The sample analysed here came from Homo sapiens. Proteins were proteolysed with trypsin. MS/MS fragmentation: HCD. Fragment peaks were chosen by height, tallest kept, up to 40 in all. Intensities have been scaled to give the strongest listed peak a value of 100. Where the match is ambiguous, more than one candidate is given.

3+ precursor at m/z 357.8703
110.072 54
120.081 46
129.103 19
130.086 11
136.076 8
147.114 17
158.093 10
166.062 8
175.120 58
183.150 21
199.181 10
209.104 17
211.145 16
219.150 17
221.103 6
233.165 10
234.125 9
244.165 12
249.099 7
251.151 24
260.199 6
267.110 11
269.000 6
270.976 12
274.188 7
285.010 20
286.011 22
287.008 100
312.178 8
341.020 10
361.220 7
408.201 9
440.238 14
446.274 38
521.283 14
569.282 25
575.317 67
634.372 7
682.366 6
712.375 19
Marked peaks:
- y5, 575.317
- y1, 175.120
- imm. H, 110.072
- imm. F, 120.081
- y4, 446.274
- internal LH, 251.151
- y6, 712.375
- a2, 219.150
- b8-H2O²⁺, 440.238
- internal HE, 267.110
- y1-NH3, 158.093
- internal HE-H2O, 249.099
- y2, 274.188
Leading candidate: VFLHEATVR
Confidence: 99%
Formula: C49H78N14O13 | Intensity explained: 47% | Source protein: Sterol regulatory element-binding protein 2 (SREBF2, Q12772) | Location: 1032-1040 | Neutral mass: 1070.589 Da